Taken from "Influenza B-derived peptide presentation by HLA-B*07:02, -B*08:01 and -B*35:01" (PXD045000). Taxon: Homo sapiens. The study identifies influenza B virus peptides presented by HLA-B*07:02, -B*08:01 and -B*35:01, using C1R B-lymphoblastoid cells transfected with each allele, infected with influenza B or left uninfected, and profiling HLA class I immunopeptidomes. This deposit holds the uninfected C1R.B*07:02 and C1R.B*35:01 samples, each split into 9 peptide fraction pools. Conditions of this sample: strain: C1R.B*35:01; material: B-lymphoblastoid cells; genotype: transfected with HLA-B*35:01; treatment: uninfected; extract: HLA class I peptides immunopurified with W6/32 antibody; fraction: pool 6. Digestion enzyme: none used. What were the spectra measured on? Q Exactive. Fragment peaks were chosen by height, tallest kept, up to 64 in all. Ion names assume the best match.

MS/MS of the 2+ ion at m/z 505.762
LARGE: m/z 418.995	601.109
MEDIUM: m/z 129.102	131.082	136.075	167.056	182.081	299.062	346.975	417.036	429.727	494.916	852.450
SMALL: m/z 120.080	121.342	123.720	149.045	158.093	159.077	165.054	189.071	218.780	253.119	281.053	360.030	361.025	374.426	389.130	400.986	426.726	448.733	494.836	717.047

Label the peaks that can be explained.
182.081 is y1 +Y | 253.119 is y2 +A | 852.450 is y7 | 426.726 is y7^2+ | 159.077 is b2 +SA | 389.130 is b4 +DD | 131.082 is a2 | 136.075 is imm(Y)

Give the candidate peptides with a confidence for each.
SADDIKKAY (firm, 98%)

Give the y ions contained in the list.
y1, y2 and y7.